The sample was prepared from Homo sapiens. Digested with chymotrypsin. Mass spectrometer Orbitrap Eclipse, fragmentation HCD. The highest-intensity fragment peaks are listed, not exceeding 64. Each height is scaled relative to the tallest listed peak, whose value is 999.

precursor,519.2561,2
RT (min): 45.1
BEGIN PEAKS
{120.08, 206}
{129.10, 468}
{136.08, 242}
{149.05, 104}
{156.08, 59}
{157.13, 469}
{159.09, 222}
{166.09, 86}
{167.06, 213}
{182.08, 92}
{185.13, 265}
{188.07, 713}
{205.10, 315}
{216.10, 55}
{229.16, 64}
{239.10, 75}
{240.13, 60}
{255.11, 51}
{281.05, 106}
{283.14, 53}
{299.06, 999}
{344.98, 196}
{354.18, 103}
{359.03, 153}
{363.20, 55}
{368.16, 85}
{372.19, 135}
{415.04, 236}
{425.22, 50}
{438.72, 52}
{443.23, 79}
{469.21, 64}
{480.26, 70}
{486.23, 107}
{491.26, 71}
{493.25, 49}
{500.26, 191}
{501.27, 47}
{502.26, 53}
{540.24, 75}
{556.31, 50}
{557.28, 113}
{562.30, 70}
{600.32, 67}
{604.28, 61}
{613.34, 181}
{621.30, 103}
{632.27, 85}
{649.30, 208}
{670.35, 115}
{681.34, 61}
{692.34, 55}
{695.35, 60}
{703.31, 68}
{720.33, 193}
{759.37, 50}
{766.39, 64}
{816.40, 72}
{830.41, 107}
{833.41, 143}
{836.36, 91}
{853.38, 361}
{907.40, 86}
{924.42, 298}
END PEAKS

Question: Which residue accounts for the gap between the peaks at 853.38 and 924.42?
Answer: The gap amounts to 71.04; the matching residue is alanine (A) at residue mass 71.04.

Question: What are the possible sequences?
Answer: LAGDKANYW
Confidence in the match: 0.99

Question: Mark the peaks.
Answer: y1 = 205.10, y2 = 368.16, y5 = 681.34, y7 = 853.38, y8 = 924.42, b2 = 185.13, b6 = 556.31, b7 = 670.35, b8 = 833.41, y7-NH3 = 836.36, y8-NH3 = 907.40, a2 = 157.13, internal-AGDK = 372.19, immonium Y = 136.08, immonium W = 159.09

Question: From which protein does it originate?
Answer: Bifunctional purine biosynthesis protein ATIC (ATIC, P31939), residues 457 to 465.